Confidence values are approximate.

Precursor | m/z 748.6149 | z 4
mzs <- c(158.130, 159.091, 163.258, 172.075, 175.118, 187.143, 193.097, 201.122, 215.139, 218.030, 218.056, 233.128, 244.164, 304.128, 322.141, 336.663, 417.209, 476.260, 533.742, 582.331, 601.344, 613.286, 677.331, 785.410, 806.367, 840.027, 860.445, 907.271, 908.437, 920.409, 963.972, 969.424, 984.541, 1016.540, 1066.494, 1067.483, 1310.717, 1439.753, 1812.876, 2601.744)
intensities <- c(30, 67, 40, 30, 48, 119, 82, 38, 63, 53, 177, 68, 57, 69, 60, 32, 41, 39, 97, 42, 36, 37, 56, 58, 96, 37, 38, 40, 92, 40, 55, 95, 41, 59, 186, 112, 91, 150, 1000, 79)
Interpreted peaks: 175.118: y1 +R | 677.331: y5 | 806.367: y6 +E | 969.424: y7 +Y | 1066.494: y8 +P | 533.742: y8(2+) | 201.122: b2 +LS | 476.260: b8(2+) | 582.331: b10(2+) +LV | 1310.717: b11 +F | 1439.753: b12 +E | 1812.876: b15 +EED
Match: LSRPERPDLVFEEEDLPYEEEIMR 0.90
Modifications: none; Share of listed intensity explained: 53%; Cleavages seen: 11 of 23; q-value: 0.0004; Species: Homo sapiens; Measured neutral mass: 2990.430 Da

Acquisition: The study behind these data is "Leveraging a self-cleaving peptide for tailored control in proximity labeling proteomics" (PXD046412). Sampled organism(s): Homo sapiens. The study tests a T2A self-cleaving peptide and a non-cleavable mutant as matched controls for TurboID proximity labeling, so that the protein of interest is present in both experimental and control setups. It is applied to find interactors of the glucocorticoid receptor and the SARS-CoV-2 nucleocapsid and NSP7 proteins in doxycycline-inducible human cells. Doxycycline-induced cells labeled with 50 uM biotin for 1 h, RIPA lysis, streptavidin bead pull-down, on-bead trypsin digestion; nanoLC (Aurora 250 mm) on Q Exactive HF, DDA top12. Sample conditions: material: cells; extract: streptavidin pull-down of biotinylated proteins. The proteins had been digested by trypsin. Which instrument? Q Exactive HF. Processing: isotope clusters collapsed and converted to charge 1; other peaks left as measured.